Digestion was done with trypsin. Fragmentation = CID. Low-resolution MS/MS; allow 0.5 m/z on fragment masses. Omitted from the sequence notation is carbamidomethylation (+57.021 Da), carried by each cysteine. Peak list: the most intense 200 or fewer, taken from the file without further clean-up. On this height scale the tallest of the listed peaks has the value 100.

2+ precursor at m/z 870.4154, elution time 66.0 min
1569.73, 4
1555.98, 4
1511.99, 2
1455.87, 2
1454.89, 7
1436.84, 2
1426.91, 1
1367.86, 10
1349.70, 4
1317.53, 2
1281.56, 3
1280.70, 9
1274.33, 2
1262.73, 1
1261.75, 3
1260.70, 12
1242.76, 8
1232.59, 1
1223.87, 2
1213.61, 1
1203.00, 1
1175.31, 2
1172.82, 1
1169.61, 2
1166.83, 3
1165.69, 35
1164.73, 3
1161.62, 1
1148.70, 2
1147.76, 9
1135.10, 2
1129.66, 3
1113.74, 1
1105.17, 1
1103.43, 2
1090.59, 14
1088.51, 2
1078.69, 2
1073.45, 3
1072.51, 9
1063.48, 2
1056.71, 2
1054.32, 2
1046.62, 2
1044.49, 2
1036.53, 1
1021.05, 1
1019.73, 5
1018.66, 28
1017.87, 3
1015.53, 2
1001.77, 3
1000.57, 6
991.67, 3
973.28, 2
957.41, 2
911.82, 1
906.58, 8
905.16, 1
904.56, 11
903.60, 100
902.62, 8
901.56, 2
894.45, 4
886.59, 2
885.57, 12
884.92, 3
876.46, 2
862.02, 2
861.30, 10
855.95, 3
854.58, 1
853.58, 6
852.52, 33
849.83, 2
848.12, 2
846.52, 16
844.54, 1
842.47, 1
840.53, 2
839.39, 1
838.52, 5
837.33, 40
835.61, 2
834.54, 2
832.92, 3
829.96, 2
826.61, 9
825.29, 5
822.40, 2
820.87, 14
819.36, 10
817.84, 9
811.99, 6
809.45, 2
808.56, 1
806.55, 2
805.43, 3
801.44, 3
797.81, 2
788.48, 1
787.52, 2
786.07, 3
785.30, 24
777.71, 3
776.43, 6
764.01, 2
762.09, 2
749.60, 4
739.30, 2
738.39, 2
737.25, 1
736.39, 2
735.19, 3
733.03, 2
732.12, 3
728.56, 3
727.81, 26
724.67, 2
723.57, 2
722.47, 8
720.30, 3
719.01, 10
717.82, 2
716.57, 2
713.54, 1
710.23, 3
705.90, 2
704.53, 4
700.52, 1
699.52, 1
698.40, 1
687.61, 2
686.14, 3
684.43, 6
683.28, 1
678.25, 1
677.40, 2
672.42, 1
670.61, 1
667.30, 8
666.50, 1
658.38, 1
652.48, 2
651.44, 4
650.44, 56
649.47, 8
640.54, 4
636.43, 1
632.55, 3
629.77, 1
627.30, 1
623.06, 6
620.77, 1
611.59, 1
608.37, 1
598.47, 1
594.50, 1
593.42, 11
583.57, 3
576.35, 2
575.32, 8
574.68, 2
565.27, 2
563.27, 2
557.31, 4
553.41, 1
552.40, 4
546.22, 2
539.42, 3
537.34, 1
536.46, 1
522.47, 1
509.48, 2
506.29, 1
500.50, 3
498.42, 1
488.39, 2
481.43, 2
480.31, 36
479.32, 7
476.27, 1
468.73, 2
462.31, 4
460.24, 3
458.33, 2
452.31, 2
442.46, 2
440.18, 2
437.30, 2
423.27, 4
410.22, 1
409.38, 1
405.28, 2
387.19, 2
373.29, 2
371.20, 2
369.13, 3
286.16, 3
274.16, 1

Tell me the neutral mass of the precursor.
Mass (neutral) 1738.816 Da, computed as (m/z − 1.00728) × 2.

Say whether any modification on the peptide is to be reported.
Yes, report a heavy SILAC label on R17.

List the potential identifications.
VADSSDFDGPVGIGHTR(+10.01) (0.99)

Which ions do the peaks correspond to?
423.27,y3
480.31,y4
593.42,y5
650.44,y6
749.60,y7
846.52,y8
903.60,y9
1018.66,y10
1165.69,y11
1280.70,y12
1367.86,y13
684.43,y13++
1569.73,y15
785.30,y15++
820.87,y16++
373.29,b4
460.24,b5
575.32,b6
722.47,b7
837.33,b8
894.45,b9
1090.59,b11
1260.70,b13
462.31,y4-H2O
885.57,y9-H2O
1000.57,y10-H2O
1349.70,y13-H2O
557.31,b6-H2O
819.36,b8-H2O
1072.51,b11-H2O
1129.66,b12-H2O
809.45,a8
719.01,y14-H2O++ or b15-H2O++
727.81,y14++ or b15++
1147.76,y11-H2O or b12
861.30,prec-H2O++
481.43,y4 M+1
594.50,y5 M+1
651.44,y6 M+1
723.57,b7 M+1
838.52,b8 M+1
904.56,y9 M+1
1001.77,y10-H2O M+1
1019.73,y10 M+1
1073.45,b11-H2O M+1
1166.83,y11 M+1
1261.75,b13 M+1
1281.56,y12 M+1